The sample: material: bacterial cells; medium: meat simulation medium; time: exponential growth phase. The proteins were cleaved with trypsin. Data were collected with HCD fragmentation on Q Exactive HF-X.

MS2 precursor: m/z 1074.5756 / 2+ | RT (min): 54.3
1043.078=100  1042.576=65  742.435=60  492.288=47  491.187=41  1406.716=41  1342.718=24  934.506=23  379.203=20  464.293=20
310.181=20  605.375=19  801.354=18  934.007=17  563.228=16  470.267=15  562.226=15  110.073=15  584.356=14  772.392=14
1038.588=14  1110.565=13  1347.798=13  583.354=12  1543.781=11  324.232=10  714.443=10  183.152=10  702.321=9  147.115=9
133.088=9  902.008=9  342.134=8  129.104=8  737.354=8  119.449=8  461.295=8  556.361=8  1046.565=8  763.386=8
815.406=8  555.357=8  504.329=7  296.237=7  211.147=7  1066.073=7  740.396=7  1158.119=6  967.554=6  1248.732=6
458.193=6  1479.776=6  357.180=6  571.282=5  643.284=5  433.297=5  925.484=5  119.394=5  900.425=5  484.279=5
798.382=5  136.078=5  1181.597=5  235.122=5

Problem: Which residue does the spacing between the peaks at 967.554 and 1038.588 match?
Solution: The gap comes to 71.034. The residue that fits is alanine (A), residue mass 71.037.

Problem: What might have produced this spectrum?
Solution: (pyro)-QAVPLIHPQAPLVGTGM(ox)EYK, 99%

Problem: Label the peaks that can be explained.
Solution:
m/z 110.07: imm H
m/z 129.10: y1-H2O
m/z 136.08: imm Y
m/z 147.12: y1
m/z 310.18: y2
m/z 324.23: int PLI
m/z 379.20: b4
m/z 461.30: int PLIH
m/z 464.29: a5
m/z 492.29: b5
m/z 605.38: b6
m/z 643.28: y5
m/z 714.44: a7
m/z 737.35: y7-CH4SO
m/z 740.40: y14-CH4SO^2
m/z 742.44: b7
m/z 763.39: y14-H2O^2
m/z 772.39: y14^2
m/z 801.35: y7
m/z 900.43: y8
m/z 902.01: y17-CH4SO^2
m/z 925.48: y17-NH3^2
m/z 934.01: y17^2
m/z 934.51: y17^2+i
m/z 967.55: b9
m/z 1038.59: b10
m/z 1042.58: p-CH4SO^2
m/z 1043.08: p-CH4SO^2+i
m/z 1046.57: y10-CH4SO
m/z 1110.57: y10
m/z 1181.60: y11
m/z 1248.73: b12
m/z 1342.72: y13-CH4SO
m/z 1347.80: b13
m/z 1406.72: y13
m/z 1479.78: y14-CH4SO
m/z 1543.78: y14

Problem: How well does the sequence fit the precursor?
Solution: Using the theoretical m/z of 1074.5615, one obtains an error of +13.1 ppm.

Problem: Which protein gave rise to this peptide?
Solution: DNA-directed RNA polymerase subunit beta (rpoB, A0AAW8RC42, Carnobacterium divergens), residues 653 to 672.

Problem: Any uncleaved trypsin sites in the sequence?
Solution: No.